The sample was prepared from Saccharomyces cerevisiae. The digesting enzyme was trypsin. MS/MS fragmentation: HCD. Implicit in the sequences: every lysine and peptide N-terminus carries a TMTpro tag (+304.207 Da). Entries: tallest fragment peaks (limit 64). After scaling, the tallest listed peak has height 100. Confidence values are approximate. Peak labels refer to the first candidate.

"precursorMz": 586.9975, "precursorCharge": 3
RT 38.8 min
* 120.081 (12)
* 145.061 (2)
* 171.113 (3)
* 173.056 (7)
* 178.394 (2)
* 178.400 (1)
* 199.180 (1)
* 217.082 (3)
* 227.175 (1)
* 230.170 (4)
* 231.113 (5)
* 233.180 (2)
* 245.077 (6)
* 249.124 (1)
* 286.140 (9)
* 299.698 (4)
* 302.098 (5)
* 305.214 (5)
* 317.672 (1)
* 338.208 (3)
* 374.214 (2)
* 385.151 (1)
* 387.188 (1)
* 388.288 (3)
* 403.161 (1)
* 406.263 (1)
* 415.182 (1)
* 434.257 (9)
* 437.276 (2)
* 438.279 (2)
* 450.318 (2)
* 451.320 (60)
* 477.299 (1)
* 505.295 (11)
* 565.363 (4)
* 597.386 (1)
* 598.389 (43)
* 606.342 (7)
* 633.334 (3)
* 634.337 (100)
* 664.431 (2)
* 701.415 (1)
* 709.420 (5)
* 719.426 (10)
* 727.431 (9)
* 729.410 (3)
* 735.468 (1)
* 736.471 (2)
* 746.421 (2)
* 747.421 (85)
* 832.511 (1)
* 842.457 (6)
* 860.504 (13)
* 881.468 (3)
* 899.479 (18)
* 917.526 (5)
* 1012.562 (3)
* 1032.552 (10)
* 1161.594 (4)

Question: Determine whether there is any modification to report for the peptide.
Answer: No reportable modification.

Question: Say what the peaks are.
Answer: 451.320 y1 +K, 598.389 y2 +F, 299.698 y2 2+, 727.431 y3 +E, 842.457 y4 +D, 899.479 y5 +G, 1012.562 y6 +L, 434.257 b1 +E, 505.295 b2 +A, 634.337 b3 +E, 747.421 b4 +I, 860.504 b5 +L, 917.526 b6 +G, 1032.552 b7 +D, 1161.594 b8 +E, 709.420 y3-H2O, 881.468 y5-H2O, 729.410 b4-H2O, 406.263 a1, 477.299 a2, 606.342 a3, 719.426 a4, 832.511 a5, 145.061 internal GD-CO, 171.113 internal LG, 173.056 internal GD, 199.180 internal IL-CO, 217.082 internal DE-CO, 227.175 internal IL, 245.077 internal DE, 286.140 internal LGD, 302.098 internal GDE, 415.182 internal LGDE, 120.081 immonium F, 305.214 tag ion

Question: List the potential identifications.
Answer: EAEILGDEFK
Match confidence: 99%

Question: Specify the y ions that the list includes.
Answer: y1, y2, y3, y4, y5 and y6.